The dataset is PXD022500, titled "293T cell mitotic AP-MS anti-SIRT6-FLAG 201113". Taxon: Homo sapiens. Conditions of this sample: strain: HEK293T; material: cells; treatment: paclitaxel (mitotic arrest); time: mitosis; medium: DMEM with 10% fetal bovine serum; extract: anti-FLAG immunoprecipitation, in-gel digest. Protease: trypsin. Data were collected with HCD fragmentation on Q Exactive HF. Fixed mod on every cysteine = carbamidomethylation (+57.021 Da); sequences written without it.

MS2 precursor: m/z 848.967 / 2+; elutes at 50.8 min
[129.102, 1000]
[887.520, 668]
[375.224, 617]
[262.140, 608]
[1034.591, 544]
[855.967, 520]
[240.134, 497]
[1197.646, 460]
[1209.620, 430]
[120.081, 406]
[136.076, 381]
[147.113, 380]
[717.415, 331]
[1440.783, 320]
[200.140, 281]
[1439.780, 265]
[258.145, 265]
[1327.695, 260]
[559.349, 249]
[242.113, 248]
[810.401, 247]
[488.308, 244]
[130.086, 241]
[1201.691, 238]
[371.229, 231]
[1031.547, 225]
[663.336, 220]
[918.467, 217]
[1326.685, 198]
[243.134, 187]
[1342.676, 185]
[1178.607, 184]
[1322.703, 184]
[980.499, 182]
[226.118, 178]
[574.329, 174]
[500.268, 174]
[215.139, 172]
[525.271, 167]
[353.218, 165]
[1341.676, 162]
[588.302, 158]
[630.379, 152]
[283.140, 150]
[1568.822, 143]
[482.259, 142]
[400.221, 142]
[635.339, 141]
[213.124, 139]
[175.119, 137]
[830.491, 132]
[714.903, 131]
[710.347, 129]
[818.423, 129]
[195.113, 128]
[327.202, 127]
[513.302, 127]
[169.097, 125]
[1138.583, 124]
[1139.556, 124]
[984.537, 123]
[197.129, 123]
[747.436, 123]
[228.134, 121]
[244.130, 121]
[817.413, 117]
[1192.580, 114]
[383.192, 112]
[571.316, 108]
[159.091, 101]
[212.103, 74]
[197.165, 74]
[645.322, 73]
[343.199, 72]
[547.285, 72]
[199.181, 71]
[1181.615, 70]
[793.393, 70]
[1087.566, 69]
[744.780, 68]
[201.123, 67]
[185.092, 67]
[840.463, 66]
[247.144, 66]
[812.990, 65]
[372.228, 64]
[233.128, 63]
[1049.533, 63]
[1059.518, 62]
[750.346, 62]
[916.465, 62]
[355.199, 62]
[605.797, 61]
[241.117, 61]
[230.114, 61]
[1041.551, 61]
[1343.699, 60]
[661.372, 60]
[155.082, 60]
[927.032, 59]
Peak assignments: y1 = 147.113, y2 = 262.140, y3 = 375.224, y4 = 488.308, y5 = 559.349, y6 = 630.379, y7 = 717.415, y8 = 830.491, y9 = 887.520, y10 = 1034.591, y11 = 1197.646, y12 = 1326.685, y13 = 1439.780, y14 = 1568.822, b2 = 258.145, b3 = 371.229, b4 = 500.268, b5 = 663.336, b6 = 810.401, b8 = 980.499, b10 = 1138.583, b11 = 1209.620, b12 = 1322.703, y1-H2O = 129.102, y1-NH3 = 130.086, y2-H2O = 244.130, b2-H2O = 240.134, b2-NH3 = 241.117, b3-H2O = 353.218, b4-H2O = 482.259, b5-H2O = 645.322, b9-H2O = 1049.533, b9-H2O(2+) = 525.271, b11-NH3 = 1192.580, a5 = 635.339, a11 = 1181.615, int(LS) = 201.123, int(SAA-H2O) = 212.103, int(EL-CO) = 215.139, int(SAA) = 230.114, int(EL) = 243.134, int(LSAA) = 343.199, imm. F = 120.081, imm. Y = 136.076, y12 iso1 = 1327.695, y13 iso1 = 1440.783
Leading candidate: KELEYFGLSAAILDK
Assignment confidence: very high, 99%
Formula: C79H125N17O24
Calculated mass: 1695.9083 Da
Cleavages seen: 14 of 14
Protein's organism: Homo sapiens
Precursor neutral mass: 1695.919 Da
Stretches of unproven order: none